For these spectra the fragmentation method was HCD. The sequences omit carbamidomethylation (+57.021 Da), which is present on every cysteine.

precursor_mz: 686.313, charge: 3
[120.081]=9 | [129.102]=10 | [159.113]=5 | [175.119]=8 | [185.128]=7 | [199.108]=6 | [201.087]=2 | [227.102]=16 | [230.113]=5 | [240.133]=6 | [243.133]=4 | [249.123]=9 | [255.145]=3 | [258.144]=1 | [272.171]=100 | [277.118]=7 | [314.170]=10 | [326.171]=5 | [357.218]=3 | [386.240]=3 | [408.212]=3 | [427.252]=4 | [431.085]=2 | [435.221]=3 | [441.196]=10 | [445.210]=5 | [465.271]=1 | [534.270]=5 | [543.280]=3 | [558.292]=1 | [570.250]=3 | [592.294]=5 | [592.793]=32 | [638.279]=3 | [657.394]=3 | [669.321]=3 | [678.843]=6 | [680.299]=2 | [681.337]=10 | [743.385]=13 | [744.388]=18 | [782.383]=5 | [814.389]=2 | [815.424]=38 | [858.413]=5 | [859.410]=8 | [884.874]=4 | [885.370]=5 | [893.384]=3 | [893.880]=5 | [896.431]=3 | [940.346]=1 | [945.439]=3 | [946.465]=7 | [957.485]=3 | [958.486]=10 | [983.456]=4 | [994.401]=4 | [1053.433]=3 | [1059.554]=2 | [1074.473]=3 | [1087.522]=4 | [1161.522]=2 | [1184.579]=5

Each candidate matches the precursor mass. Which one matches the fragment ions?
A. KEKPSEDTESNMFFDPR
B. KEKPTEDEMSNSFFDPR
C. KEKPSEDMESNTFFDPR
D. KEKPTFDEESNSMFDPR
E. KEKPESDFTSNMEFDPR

C: KEKPSEDMESNTFFDPR. Ion types: b and y; matched: 8 for A, 7 for B, 15 for C, 6 for D and 7 for E.

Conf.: 99%
Marked peaks: 120.081 [immonium F] | 175.119 [y1] | 240.133 [b2-H2O] | 255.145 [y2-NH3] | 258.144 [b2] | 272.171 [y2] | 386.240 [b3] | 534.270 [y4] | 638.279 [b11^2+] | 681.337 [y5] | 782.383 [y6] | 814.389 [b7] | 884.874 [b15-NH3^2+] | 885.370 [b15-NH3^2+ isotope] | 893.384 [b15^2+] | 893.880 [b15^2+ isotope] | 896.431 [y7] | 945.439 [b8] | 983.456 [y8] | 1074.473 [b9] | 1161.522 [b10]